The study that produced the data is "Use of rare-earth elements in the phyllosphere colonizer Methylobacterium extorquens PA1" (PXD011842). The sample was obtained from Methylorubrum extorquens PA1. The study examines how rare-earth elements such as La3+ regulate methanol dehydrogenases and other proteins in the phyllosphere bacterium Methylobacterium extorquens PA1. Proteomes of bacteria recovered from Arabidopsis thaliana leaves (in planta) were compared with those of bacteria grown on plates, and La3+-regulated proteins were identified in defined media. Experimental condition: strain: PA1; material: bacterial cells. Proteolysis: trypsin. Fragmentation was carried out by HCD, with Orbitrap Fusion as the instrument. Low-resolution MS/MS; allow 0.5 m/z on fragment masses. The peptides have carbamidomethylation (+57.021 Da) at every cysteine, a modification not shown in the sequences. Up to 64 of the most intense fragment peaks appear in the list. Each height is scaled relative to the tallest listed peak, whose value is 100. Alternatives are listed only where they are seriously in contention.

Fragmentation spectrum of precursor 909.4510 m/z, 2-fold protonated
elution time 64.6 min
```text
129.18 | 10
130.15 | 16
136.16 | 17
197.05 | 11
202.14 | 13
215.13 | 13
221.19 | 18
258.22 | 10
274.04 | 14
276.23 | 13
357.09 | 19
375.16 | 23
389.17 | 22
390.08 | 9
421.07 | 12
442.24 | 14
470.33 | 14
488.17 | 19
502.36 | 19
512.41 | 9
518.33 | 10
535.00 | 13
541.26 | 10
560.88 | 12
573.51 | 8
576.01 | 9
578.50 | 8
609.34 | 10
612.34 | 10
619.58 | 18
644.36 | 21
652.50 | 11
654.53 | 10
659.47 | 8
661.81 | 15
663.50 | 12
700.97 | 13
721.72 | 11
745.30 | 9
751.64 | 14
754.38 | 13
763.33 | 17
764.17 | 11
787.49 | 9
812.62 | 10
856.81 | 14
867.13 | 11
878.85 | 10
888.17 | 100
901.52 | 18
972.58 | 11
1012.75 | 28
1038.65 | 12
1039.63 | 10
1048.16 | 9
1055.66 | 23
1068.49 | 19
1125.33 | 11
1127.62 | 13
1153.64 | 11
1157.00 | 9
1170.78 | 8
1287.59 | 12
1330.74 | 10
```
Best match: TGDTLCDPK(carb)DAVILEK, 0.90
Modified residues: carbamylation on K9; Molecular formula: C76H128N20O29S; Theoretical neutral mass: 1816.8877 Da; Bonds covered: 9 of 15; Taxon: Methylorubrum extorquens; Observed mass: 1816.887 Da; Stretches of unproven order: T1-D3, P8-K9, D10-V12, E15-K16
Peak annotations:
| m/z | ion |
|---|---|
| 130.15 | y1-NH3 |
| 274.04 | b3 |
| 276.23 | y2 |
| 357.09 | b4-H2O |
| 375.16 | b4 |
| 389.17 | y3 |
| 470.33 | b5-H2O |
| 488.17 | b5 |
| 502.36 | y4 |
| 745.30 | b7-H2O |
| 763.33 | b7 |
| 764.17 | b7 isotope |
| 787.49 | y7 |
| 1038.65 | y9-NH3 |
| 1039.63 | y9-NH3 isotope |
| 1055.66 | y9 |
| 1153.64 | y10-NH3 |
| 1170.78 | y10 |
| 1330.74 | y11 |